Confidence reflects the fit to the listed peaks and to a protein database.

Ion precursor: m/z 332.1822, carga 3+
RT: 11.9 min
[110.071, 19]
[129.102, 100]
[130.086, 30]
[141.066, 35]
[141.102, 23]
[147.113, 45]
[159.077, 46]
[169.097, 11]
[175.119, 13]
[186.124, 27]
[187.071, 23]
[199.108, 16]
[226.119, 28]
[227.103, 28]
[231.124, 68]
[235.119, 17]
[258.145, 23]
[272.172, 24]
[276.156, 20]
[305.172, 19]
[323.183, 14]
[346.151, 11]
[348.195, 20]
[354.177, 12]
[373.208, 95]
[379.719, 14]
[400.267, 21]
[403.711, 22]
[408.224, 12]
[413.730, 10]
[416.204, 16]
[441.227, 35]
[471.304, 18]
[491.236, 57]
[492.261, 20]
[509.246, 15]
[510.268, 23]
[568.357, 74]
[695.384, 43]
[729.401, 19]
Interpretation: LGEGKHPEK
Probability correct: 99%
Other possibilities: nothing close
Elemental formula: C43H71N13O14
Bond coverage: 6 of 8
Measured neutral mass: 993.525 Da
Residues whose order the peaks leave open: G2-E3, G4-K5
Interpreted peaks: 147.113 (y1), 276.156 (y2), 373.208 (y3), 510.268 (y4), 695.384 (y6), 348.195 (y6 2+), 441.227 (y8 2+), 129.102 (y1-H2O), 130.086 (y1-NH3), 258.145 (y2-H2O), 492.261 (y4-H2O), 403.711 (y7-H2O 2+), 416.204 (b8-NH3 2+), 323.183 (internal GKH), 110.071 (imm(H))

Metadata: The specimen is from Homo sapiens. Conditions of this sample: clinical group: histologically normal; time: adult; material: CD8+ T cells; extract: SDS-PAGE gel protein fractionation; method: gel fractionation, LTQ Orbitrap Elite; fraction: 06. The proteins underwent trypsin digestion. How were the ions fragmented? By HCD.